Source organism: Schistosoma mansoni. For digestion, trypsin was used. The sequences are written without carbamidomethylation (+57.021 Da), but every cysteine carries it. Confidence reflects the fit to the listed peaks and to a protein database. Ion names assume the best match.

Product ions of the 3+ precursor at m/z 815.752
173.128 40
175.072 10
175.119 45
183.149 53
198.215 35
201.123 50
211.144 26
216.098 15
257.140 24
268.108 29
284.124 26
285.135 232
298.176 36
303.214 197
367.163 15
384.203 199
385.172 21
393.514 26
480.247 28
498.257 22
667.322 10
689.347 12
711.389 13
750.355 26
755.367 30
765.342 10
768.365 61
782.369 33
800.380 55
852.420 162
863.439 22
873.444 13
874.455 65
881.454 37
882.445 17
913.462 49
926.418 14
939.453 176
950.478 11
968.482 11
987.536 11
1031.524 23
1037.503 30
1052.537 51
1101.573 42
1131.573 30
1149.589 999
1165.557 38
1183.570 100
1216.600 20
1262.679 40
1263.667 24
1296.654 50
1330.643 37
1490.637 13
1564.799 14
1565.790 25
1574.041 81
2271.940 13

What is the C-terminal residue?
R = arginine.

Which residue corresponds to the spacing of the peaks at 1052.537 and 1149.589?
That is a gap of 97.052, so it matches proline (P) (residue mass 97.053).

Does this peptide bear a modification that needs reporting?
No modifications to list.

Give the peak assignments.
175.119 y(1) | 303.214 y(2) | 755.367 y(6) | 852.420 y(7) | 939.453 y(8) | 1052.537 y(9) | 1149.589 y(10) | 1262.679 y(11) | 1564.799 y(14) | 1031.524 y(19)²⁺ | 285.135 b(2) | 384.203 b(3) | 667.322 b(6) | 768.365 b(7) | 881.454 b(8) | 968.482 b(9) | 1183.570 b(11) | 1296.654 b(12) | 1131.573 y(10)-H2O | 750.355 b(7)-H2O | 863.439 b(8)-H2O | 950.478 b(9)-H2O | 1037.503 b(10)-H2O | 1165.557 b(11)-H2O | 257.140 a(2) | 173.128 internal IS-CO | 175.072 internal SS | 183.149 internal IP-CO | 201.123 internal IS | 211.144 internal IP | 216.098 internal SQ | 284.124 internal PGE | 298.176 internal PIS | 385.172 internal PGET | 498.257 internal PGETI | 1565.790 y(14) 13C

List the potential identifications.
#1 FHVPGETISSQIPISPSYSDKR	99%

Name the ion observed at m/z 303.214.
That's y(2) at m/z 303.214, in other words the last 2 residues (KR), charge 1+.

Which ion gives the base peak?
You are looking at y(10) at m/z 1149.589, which corresponds to the last 10 residues (PISPSYSDKR), charge 1+.

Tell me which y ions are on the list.
y1, y2, y6, y7, y8, y9, y10, y11, y14 and y19.